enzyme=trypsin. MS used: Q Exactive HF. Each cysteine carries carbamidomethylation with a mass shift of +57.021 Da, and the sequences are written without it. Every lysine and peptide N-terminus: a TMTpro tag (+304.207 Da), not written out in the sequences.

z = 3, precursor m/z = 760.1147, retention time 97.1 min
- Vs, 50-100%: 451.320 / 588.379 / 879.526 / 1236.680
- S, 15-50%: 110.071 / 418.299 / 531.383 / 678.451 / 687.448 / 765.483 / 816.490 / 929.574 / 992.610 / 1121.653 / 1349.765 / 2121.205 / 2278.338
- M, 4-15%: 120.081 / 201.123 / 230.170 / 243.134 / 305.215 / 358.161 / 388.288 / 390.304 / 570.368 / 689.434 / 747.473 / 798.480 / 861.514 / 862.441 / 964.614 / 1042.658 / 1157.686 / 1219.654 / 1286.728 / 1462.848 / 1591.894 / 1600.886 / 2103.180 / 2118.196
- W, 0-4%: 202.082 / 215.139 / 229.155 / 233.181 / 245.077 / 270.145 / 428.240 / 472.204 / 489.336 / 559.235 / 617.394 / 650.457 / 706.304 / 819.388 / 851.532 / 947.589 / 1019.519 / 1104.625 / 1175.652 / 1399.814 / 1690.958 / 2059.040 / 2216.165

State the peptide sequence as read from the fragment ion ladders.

With m/z 760.1147 and charge 3+, the precursor has a neutral mass of 2277.322 Da.

y-ion ladder, read starting at the C-terminus, from H2O plus a proton (19.018):
y1 451.320: +432.302 = K(+304.21)
y2 588.379: +137.059 = H
y3 687.448: +99.069 = V
y4 816.490: +129.042 = E
y5 929.574: +113.084 = L/I
y6 1042.658: +113.084 = L/I
y7 1157.686: +115.028 = D
y8 1286.728: +129.042 = E
y9 1399.814: +113.086 = L/I
y11 1600.886: +201.072 = a gap consistent with N + S
Final y -> MH+: 677.44 = a gap (residues unknown)

b ladder as read from the N-terminus, with a proton (1.007) as the base:
b1 418.299: +417.292 = L/I with the terminal +304.21
b2 531.383: +113.084 = L/I
b3 678.451: +147.068 = F
b4 765.483: +87.032 = S
b5 879.526: +114.043 = N
b6 992.610: +113.084 = L/I
b7 1121.653: +129.043 = E
b8 1236.680: +115.027 = D
b9 1349.765: +113.085 = L/I
b10 1462.848: +113.083 = L/I
b11 1591.894: +129.046 = E
b12 1690.958: +99.064 = V
Step from the final b ion to the whole peptide (MH+ - H2O): 569.36 = a gap consistent with H + K(+304.21)

Peptide matched to the spectrum: ILFSNIEDILEVHK, computed mass 2277.323 Da. The masses do not tell L from I, so that choice is not read from the ladders.

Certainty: 0.99
Interpreted peaks:
immonium H: 110.07
immonium F: 120.08
int SN: 202.08
int IE-CO: 215.14
int IE: 243.13
int ED: 245.08
cleaved tag: 305.22
int IED: 358.16
a1: 390.30
b1: 418.30
y1: 451.32
int NIED: 472.20
b2: 531.38
y2-H2O: 570.37
y2: 588.38
a3: 650.46
b3: 678.45
y3: 687.45
b4-H2O: 747.47
b4: 765.48
y4-H2O: 798.48
y4: 816.49
a5: 851.53
b5-H2O: 861.51
b5: 879.53
y5: 929.57
a6: 964.61
b6: 992.61
y6: 1042.66
b7-NH3: 1104.63
b7: 1121.65
y7: 1157.69
b8-NH3: 1219.65
b8: 1236.68
y8: 1286.73
b9: 1349.77
y9: 1399.81
b10: 1462.85
b11: 1591.89
y11: 1600.89
b12: 1690.96
parent: 2278.34